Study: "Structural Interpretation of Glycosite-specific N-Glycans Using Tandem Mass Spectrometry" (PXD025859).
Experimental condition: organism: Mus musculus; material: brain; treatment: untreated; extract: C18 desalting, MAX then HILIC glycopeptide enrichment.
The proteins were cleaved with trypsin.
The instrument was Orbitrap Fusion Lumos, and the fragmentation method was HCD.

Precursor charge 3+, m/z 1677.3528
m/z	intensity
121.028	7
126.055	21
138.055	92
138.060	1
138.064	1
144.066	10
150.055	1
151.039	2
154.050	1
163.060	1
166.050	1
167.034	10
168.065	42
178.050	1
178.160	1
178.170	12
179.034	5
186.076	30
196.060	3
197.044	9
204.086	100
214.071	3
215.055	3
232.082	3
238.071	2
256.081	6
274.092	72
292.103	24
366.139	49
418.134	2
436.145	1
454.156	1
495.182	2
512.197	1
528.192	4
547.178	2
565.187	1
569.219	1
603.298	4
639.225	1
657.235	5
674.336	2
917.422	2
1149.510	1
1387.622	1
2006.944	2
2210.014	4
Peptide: AVISMLNETMNEAPEETK, glycosylated (about 3023 Da of glycan, composition uncertain)
Confidence: 0.90
Alternative assignments: none found
Precursor neutral mass: 5029.037 Da
Peak identities:
| m/z | ion |
|---|---|
| 138.06 | oxonium HexNAc fragment |
| 144.07 | oxonium HexNAc fragment |
| 168.07 | oxonium HexNAc-2H2O |
| 186.08 | oxonium HexNAc-H2O |
| 204.09 | oxonium HexNAc |
| 274.09 | oxonium NeuAc-H2O |
| 292.10 | oxonium NeuAc |
| 366.14 | oxonium HexHexNAc |
| 528.19 | oxonium Hex2HexNAc |
| 603.30 | y5 |
| 657.24 | oxonium HexHexNAcNeuAc |
| 674.34 | y6 |
| 917.42 | y8 |
| 1149.51 | y10 |
| 1387.62 | b13-NH3 |
| 2006.94 | Y0 |
| 2210.01 | Y1 |